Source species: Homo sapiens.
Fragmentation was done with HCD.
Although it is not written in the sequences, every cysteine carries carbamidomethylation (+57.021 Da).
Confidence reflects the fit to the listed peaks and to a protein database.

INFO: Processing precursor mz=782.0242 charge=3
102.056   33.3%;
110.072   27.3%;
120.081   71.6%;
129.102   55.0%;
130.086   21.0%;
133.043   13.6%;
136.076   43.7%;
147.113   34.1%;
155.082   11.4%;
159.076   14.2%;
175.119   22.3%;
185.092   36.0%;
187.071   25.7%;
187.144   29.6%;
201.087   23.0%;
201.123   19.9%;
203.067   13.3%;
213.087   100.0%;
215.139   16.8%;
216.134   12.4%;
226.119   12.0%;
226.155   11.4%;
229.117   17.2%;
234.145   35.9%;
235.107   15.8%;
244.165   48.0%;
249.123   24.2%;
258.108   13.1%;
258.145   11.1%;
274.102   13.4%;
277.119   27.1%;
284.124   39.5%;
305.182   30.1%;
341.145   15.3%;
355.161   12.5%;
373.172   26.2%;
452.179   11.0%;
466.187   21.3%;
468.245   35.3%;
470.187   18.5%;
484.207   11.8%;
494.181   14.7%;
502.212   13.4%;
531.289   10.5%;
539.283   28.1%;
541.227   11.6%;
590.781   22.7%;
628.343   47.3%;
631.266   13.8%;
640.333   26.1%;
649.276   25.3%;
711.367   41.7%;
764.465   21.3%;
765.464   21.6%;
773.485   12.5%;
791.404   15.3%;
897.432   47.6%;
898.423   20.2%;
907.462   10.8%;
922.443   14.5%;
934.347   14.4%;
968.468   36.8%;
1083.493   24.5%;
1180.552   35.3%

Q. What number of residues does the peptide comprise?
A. Its length is 23 residues.

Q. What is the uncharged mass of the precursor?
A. Evaluating 3 × (m/z − 1.00728) gives 2343.051 Da.

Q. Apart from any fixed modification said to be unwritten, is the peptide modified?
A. The answer is no.

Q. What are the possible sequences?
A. FESGLDLSDAEPDAGEATAYASK (confidence 99%)

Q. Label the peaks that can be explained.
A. 120.081 [imm(F)]; 129.102 [y1-H2O]; 897.432 [y9]; 136.076 [imm(Y)]; 711.367 [y7]; 284.124 [int PDA]; 968.468 [y10]; 234.145 [y2]; 1180.552 [y12]; 468.245 [y4]; 147.113 [y1]; 102.056 [imm(E)]; 305.182 [y3]; 539.283 [y5]; 277.119 [b2]; 373.172 [int SGLD]; 640.333 [y6]; 1083.493 [y11]; 249.123 [a2]; 590.781 [y12²⁺]; 130.086 [y1-NH3]; 470.187 [int PDAGE]; 341.145 [int PDAG]; 631.266 [b6-H2O]; 274.102 [int ESG]; 258.108 [int AGE]; 216.134 [y2-H2O]; 541.227 [int PDAGEA]; 258.145 [int SGL]

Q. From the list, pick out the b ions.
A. b2.

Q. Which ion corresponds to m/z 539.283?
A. m/z 539.283 is y5: the last 5 residues (AYASK), charge 1+.

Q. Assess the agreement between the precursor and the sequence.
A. Using the theoretical m/z of 782.0203, one obtains an error of +5.0 ppm.